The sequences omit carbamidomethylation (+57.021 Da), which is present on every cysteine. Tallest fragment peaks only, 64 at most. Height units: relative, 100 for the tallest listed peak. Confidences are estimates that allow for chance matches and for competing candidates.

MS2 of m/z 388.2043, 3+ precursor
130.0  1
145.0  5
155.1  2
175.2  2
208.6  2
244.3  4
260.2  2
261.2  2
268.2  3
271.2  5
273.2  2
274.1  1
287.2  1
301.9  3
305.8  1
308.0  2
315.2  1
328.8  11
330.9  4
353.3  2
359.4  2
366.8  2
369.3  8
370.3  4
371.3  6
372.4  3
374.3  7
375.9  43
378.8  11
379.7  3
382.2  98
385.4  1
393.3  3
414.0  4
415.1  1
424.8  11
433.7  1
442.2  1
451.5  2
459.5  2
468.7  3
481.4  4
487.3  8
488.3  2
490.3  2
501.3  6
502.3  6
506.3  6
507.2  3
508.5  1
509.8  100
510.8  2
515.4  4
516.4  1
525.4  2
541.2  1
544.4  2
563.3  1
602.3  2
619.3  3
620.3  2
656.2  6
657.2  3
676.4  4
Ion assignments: 374.3 -> b(6)++ | 268.2 -> b(2)-H2O | 619.3 -> b(5) | 175.2 -> y(1) | 544.4 -> y(4) | 620.3 -> b(5) isotope
Peptide matches:
#1 ERDSMKQIR - 0.95
Modified residues: none
Elemental formula: C46H83N17O16S
Intensity explained: 4%
Backbone bonds with an ion: 3 of 8
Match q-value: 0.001
Residues whose order the peaks leave open: E1-M5, Q7-I8

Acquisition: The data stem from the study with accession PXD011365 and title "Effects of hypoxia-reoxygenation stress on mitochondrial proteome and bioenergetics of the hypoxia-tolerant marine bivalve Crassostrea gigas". The sample originates from Magallana gigas. The sample: material: gill mitochondria; extract: phosphoprotein-enriched mitochondrial proteins. Cleavage enzyme: trypsin. Fragment tolerance: 0.5 m/z.